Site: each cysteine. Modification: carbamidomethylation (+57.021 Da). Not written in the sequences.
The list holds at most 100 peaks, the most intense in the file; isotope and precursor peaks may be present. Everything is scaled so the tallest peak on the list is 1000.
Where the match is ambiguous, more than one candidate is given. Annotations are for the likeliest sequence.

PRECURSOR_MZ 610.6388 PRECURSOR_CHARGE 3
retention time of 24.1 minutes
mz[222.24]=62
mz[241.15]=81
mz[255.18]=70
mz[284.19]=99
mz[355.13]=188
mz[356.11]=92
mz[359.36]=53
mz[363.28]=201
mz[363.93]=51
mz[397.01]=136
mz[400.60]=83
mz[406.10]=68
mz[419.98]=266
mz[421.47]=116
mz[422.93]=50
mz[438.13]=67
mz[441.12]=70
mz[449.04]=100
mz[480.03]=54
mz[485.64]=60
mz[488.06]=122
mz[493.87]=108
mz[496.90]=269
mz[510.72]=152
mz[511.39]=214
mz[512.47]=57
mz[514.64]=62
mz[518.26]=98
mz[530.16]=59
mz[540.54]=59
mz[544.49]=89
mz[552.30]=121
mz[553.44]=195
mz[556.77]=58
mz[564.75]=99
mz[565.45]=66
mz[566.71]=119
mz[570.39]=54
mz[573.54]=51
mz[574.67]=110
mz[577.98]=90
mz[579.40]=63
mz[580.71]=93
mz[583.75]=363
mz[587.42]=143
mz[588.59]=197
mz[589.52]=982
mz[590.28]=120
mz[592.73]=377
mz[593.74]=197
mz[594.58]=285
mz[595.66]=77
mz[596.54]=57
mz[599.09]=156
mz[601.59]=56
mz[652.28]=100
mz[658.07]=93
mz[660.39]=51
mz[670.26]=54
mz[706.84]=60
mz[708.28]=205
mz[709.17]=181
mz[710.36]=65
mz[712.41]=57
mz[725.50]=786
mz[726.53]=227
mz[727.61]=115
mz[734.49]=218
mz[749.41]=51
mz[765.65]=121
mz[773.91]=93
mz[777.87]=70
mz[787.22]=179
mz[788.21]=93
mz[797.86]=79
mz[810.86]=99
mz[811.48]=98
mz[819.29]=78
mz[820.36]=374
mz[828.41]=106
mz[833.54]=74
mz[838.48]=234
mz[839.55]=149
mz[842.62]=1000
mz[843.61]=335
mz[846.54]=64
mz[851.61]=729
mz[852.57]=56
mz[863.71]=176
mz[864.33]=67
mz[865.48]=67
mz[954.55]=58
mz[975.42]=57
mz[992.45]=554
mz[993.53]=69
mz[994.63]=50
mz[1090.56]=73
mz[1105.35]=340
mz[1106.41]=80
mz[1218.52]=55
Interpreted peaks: 842.62 is b14²⁺; 725.50 is y6; 851.61 is y14²⁺; 992.45 is b8; 1105.35 is b9; 496.90 is b8²⁺; 419.98 is y7²⁺; 838.48 is y7; 726.53 is y6 isotope; 734.49 is b6; 511.39 is y4; 363.28 is y6²⁺; 553.44 is b9²⁺; 787.22 is y13²⁺; 839.55 is y7 isotope; 587.42 is b5; 284.19 is y2; 773.91 is b13²⁺; 658.07 is y11²⁺; 544.49 is b9-H2O²⁺; 241.15 is b2-NH3; 1106.41 is b9 isotope; 993.53 is b8 isotope; 512.47 is y4 isotope; 1218.52 is b10; 570.39 is b5-NH3; 660.39 is b11²⁺
Suggested sequence: KEEEAM[+15.9949]EEIITNIHK - 0.99
Modified residues: oxidation on M6
Calculated mass: 1828.8877 Da
Error: +3.8 ppm
Matched intensity: 43%
Backbone bonds with an ion: 11 of 14
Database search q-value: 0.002
From protein: CCT-theta (Tb10.6k15.2330, Q38AE5)
Protein positions: 266-280
Neutral mass: 1828.895 Da
Stretches of unproven order: N12-I13

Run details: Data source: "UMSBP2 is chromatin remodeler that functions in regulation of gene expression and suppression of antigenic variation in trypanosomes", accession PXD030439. This sample is of Trypanosoma brucei origin. Experimental condition: material: cell lysate; treatment: affinity pull-down with TbUMSBP2 bait; extract: high-salt eluate, SDS-PAGE gel band, tryptic digest. Protease used: trypsin. Run on LTQ Orbitrap, fragmented with CID. Fragment masses are of low resolution, good to about 0.5 m/z.